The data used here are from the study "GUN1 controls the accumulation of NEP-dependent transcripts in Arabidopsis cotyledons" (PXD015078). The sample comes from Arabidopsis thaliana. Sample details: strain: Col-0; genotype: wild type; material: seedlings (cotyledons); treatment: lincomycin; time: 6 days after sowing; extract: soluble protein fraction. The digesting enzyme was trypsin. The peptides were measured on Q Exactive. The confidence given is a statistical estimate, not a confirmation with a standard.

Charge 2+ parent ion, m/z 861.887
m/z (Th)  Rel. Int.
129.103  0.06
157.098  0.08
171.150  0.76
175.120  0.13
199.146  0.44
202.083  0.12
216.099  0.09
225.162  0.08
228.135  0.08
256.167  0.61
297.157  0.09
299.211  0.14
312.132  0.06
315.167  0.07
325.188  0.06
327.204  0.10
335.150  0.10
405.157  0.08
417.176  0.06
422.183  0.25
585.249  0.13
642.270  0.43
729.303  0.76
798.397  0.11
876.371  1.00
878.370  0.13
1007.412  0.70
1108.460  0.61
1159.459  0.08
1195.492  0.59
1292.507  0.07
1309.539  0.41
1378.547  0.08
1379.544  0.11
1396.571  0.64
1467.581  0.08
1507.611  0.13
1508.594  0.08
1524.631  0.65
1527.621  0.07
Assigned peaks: 175.120 y1+ +R | 335.150 y2+ +C(cam) | 422.183 y3+ +S | 585.249 y4+ +Y | 642.270 y5+ +G | 729.303 y6+ +S | 876.371 y7+ +F | 1007.412 y8+ +M | 1108.460 y9+ +T | 1195.492 y10+ +S | 1309.539 y11+ +N | 1396.571 y12+ +S | 1524.631 y14+ +GA | 199.146 b2+ +VV | 256.167 b3+ +G | 327.204 b4+ +A | 405.157 y3-NH3+ | 1292.507 y11-NH3+ | 1378.547 y12-H2O+ | 1379.544 y12-NH3+ | 1507.611 y14-NH3+ | 171.150 a2+ | 299.211 a4+ | 129.103 int VG-CO | 157.098 int VG | 202.083 int SN | 216.099 int GAS | 228.135 int VGA | 315.167 int VGAS
Possible identities:
1. VVGASNSTMFSGYSC(cam)R, 0.99
Monoisotopic mass: 1721.7501 Da
Share of listed intensity explained: 91%
Backbone bonds with an ion: 14 of 15
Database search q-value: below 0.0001